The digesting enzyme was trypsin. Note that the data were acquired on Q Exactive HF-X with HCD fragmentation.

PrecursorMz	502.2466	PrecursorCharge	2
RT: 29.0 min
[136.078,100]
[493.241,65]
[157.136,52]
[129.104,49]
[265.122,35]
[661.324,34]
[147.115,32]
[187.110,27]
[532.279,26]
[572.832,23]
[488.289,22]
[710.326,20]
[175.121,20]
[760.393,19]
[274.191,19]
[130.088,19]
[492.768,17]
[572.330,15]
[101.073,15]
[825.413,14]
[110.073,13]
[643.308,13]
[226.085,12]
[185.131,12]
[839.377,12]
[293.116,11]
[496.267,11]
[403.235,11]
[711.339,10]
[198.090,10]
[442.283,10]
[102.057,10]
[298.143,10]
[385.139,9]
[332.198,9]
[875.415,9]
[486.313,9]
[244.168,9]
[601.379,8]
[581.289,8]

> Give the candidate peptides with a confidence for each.
QDVEEEVR [0.99]

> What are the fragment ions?
101.073 [a_1]; 102.057 [E immonium]; 175.121 [y_1]; 226.085 [b_2-H2O]; 274.191 [y_2]; 403.235 [y_3]; 493.241 [precursor-H2O++]; 532.279 [y_4]; 643.308 [y_5-H2O]; 661.324 [y_5]; 760.393 [y_6]; 875.415 [y_7]

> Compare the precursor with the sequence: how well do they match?
The error is +16.8 ppm, given a calculated m/z of 502.2382.

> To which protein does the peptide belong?
Methionine--tRNA ligase (metG, A0AB35FXN5, Leuconostoc gelidum), residues 555 to 562 (not unique: other genes encoding it, 1).

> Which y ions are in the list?
y1, y2, y3, y4, y5, y6 and y7.